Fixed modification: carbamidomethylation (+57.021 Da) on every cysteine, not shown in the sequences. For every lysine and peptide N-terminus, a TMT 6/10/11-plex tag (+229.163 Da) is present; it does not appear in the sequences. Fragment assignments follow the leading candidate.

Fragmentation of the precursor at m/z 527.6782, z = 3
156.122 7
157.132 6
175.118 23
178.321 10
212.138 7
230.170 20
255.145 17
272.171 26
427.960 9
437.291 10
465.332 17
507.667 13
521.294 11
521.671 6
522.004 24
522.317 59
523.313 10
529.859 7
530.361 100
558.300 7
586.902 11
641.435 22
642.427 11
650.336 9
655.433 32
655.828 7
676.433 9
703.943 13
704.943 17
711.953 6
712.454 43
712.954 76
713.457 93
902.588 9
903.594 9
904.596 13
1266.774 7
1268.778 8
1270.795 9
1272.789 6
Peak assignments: y1 = 175.118; intact tag = 230.170; y2-NH3 = 255.145; y2 = 272.171; p-H2O³⁺ = 521.671; p-NH3³⁺ = 522.004; y4 = 522.317; b3²⁺ = 530.361; b4²⁺ = 586.902; b5²⁺ = 655.433
Ranked matches: {"KKDLHPR": 0.95}
Modified residues: only the fixed ones
Chemical formula: C63[13C]12H128N17[15N]3O16
Calculated monoisotopic mass: 1580.0131 Da
Explained intensity: 40%
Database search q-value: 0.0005
Protein match: U5 small nuclear ribonucleoprotein 200 kDa helicase (SNRNP200, O75643)
Location: 255-261
Protein's organism: Homo sapiens
Neutral mass: 1580.013 Da
Order not shown by the fragments: K1-D3

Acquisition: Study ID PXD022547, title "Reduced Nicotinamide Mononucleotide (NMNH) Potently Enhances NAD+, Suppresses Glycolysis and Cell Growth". Sample from Homo sapiens. The peptides come from proteins digested with trypsin. Spectra were recorded on Orbitrap Fusion Lumos using HCD fragmentation.